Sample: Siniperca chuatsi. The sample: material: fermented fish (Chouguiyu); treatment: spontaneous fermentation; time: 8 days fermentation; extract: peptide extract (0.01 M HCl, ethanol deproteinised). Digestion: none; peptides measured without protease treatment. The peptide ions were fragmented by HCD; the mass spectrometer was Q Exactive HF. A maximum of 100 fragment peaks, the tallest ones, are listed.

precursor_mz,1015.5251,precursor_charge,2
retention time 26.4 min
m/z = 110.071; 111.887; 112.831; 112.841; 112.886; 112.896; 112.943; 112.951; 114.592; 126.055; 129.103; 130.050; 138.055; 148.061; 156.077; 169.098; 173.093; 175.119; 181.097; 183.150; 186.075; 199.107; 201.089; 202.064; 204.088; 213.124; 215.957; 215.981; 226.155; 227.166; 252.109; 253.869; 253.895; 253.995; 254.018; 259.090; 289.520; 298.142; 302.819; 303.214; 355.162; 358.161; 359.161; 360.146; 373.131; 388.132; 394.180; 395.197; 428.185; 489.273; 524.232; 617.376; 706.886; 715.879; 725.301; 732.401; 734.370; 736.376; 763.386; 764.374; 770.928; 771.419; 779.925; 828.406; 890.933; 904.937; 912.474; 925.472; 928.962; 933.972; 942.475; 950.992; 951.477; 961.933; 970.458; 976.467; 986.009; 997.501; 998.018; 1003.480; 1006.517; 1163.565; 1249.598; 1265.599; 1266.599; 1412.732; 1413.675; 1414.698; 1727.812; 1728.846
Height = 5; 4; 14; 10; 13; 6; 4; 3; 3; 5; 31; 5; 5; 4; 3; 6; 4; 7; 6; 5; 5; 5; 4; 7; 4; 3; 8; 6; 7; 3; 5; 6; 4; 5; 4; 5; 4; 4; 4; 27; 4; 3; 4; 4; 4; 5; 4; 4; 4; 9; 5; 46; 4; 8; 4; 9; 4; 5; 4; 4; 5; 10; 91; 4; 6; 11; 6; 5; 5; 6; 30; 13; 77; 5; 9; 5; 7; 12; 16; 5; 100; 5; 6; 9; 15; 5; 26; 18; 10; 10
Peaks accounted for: 303.21 is y2, 489.27 is y4, 617.38 is y5, 732.40 is y6, 779.93 is y12^2, 950.99 is y16^2, 201.09 is b2, 942.48 is b8, 1413.68 is b12, 1727.81 is b15, 129.10 is y1-H2O, 770.93 is y12-H2O^2, 771.42 is y12-NH3^2, 933.97 is b16-NH3^2, 173.09 is a2, 1006.52 is parent-H2O^2, 358.16 is int. IED
Candidates: {"EAVGDWRKNIEDKADRK": "very high"}
Modified residues: none | Molecular formula: C86H140N28O29 | Error: +0.8 ppm | Bond coverage: 8 of 16 | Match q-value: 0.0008 | Neutral mass: 2029.036 Da | Residues whose order the peaks leave open: V3-D5, W6-K8, N9-E11, A14-D15, R16-K17